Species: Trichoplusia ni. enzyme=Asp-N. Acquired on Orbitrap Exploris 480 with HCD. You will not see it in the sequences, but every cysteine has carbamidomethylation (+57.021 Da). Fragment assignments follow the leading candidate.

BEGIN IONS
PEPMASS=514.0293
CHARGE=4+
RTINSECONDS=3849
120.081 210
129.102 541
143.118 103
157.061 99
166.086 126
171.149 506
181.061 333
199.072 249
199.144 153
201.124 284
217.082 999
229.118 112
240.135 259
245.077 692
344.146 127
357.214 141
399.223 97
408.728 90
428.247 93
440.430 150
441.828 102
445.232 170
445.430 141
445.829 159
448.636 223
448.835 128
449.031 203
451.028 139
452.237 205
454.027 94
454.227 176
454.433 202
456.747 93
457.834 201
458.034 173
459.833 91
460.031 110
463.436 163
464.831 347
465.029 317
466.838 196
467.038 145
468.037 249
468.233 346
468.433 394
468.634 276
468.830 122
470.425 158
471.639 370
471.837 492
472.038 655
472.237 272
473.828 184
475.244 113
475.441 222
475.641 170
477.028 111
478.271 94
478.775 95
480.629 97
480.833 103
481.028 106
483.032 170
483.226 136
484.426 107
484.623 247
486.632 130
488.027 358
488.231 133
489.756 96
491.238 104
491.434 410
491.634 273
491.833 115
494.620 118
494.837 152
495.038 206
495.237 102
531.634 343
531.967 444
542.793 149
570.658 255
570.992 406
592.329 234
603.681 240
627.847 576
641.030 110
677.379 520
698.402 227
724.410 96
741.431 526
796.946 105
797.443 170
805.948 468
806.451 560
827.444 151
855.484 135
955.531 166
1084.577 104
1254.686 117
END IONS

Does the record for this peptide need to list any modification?
Negative.

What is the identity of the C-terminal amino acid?
Phenylalanine (F)

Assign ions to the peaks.
120.08 -> imm(F), 166.09 -> y1, 217.08 -> a2, 245.08 -> b2, 344.15 -> b3, 357.21 -> int. VEK, 399.22 -> int. VAVE, 428.25 -> y14^4, 478.27 -> y7^2, 478.78 -> y7^2+i, 494.62 -> y12^3, 542.79 -> y8^2, 570.66 -> y14^3, 570.99 -> y14^3+i, 592.33 -> y9^2, 603.68 -> y15^3, 627.85 -> y10^2, 677.38 -> y11^2, 698.40 -> y5, 741.43 -> y12^2, 796.95 -> y13-18^2, 797.44 -> y13-17^2, 805.95 -> y13^2, 806.45 -> y13^2+i, 827.44 -> y6, 855.48 -> y14^2, 955.53 -> y7, 1084.58 -> y8, 1254.69 -> y10

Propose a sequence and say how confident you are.
1) DEVVEKVAVEKEKRTFF, 0.99